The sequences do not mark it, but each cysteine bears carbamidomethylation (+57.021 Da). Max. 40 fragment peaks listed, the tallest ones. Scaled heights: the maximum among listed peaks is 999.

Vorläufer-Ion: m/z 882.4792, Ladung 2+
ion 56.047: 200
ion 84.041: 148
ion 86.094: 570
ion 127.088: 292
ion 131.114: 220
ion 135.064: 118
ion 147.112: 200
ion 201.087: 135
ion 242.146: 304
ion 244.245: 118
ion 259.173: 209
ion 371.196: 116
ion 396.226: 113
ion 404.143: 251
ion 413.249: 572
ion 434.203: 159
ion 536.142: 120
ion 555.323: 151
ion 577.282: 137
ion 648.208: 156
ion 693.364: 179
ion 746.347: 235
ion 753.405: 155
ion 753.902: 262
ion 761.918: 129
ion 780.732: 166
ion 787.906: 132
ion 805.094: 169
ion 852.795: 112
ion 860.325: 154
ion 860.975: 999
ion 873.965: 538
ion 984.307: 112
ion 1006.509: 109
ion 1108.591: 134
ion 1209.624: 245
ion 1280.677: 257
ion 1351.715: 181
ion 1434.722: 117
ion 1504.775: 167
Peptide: IQK[+43.0058]AATYEEIKDAIK
Conf.: good, 90%
Chemical formula: C78H130N20O26
Precursor mass error: -1.5 ppm
Matched intensity: 45%
Bonds covered: 7 of 14
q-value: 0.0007
Measured neutral mass: 1762.944 Da
Residues whose order the peaks leave open: I1-Q2, Y7-A13
Peaks accounted for: 86.094 -> immonium L/I | 147.112 -> y1+ | 242.146 -> b2+ | 396.226 -> b3-NH3+ | 413.249 -> b3+ | 555.323 -> b5+ | 753.405 -> y13-NH3++ | 753.902 -> y13-NH3++ 13C | 761.918 -> y13++ | 873.965 -> parent-NH3++ | 1108.591 -> y9+ | 1209.624 -> y10+ | 1280.677 -> y11+ | 1351.715 -> y12+ | 1504.775 -> b13+

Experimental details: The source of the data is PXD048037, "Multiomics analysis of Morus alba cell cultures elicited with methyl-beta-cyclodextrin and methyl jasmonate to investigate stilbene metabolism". organism=Morus alba. Conditions of this sample: material: suspension culture cells; extract: total protein, phenol extraction, tryptic digest. The proteins underwent trypsin digestion. Instrument and fragmentation method: 6550 iFunnel Q-TOF LC/MS, CID.